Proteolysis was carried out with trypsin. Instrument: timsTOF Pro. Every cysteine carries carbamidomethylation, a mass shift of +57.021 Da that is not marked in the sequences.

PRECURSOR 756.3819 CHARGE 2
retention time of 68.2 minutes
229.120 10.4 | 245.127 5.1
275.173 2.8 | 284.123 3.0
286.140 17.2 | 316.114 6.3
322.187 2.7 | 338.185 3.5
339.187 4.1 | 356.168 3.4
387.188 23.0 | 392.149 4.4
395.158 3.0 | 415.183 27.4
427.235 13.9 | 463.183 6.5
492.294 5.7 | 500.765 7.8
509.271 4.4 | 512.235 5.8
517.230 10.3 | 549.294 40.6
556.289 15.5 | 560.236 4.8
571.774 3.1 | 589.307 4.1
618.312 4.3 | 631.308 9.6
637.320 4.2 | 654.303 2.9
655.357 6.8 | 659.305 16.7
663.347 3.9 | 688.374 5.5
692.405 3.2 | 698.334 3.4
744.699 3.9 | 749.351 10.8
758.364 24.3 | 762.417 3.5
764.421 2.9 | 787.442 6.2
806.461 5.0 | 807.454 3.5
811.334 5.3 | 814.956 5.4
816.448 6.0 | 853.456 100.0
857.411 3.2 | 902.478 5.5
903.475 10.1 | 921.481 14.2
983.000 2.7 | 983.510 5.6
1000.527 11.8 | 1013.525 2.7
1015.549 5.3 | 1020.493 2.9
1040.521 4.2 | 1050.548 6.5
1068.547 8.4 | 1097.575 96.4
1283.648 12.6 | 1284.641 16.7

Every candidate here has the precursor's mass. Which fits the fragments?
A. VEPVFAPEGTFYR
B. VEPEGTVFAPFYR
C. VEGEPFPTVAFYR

VEGEPFPTVAFYR, choice C. Matched ions (b and y): 3 for A, 6 for B and 16 for C.

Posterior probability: 99%
Annotation:
- 229.120: b2
- 245.127: internal PF
- 284.123: internal GEP
- 286.140: b3
- 316.114: internal EGE
- 338.185: y2
- 387.188: a4
- 415.183: b4
- 427.235: y7^2
- 500.765: y8^2
- 512.235: b5
- 549.294: y9^2
- 556.289: y4
- 631.308: a6
- 655.357: y5
- 659.305: b6
- 698.334: y12-NH3^2
- 853.456: y7
- 857.411: b8
- 983.510: y8-NH3
- 1000.527: y8
- 1097.575: y9
- 1283.648: y11
- 1284.641: y11+i